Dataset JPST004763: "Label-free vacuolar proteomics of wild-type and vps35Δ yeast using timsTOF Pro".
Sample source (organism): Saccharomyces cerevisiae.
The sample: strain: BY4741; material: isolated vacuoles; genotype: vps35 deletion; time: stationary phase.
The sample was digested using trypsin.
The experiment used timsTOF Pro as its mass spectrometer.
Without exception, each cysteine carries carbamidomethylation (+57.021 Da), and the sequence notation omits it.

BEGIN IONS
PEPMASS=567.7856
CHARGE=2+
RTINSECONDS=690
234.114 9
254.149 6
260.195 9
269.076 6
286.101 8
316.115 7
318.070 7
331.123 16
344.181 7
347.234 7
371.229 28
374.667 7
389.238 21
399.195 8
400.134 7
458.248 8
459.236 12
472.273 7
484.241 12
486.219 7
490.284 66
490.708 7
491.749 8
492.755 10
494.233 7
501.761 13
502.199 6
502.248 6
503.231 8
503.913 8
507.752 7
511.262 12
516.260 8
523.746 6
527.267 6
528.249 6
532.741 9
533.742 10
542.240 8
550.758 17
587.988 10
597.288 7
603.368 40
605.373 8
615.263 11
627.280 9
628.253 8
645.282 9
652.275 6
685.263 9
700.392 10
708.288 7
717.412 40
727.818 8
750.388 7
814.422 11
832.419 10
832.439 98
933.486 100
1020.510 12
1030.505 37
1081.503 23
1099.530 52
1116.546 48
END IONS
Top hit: NSTDNLTELK
Probability: 0.99
Alternative assignments: -
PTMs: none
Chemical formula: C46H79N13O20
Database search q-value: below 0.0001
From protein: Killer toxin-resistance protein 5 (KRE5, P22023)
Species: Saccharomyces cerevisiae
Fragment matches:
mz,ion
260.195,y(2)
286.101,b(3)-NH3
331.123,int. TDN
344.181,int. LTE
371.229,y(3)-H2O
389.238,y(3)
472.273,y(4)-H2O
490.284,y(4)
501.761,y(9)-H2O++
502.248,y(9)-NH3++
603.368,y(5)
628.253,b(6)-NH3
645.282,b(6)
700.392,y(6)-NH3
717.412,y(6)
814.422,y(7)-H2O
832.439,y(7)
933.486,y(8)
1020.510,y(9)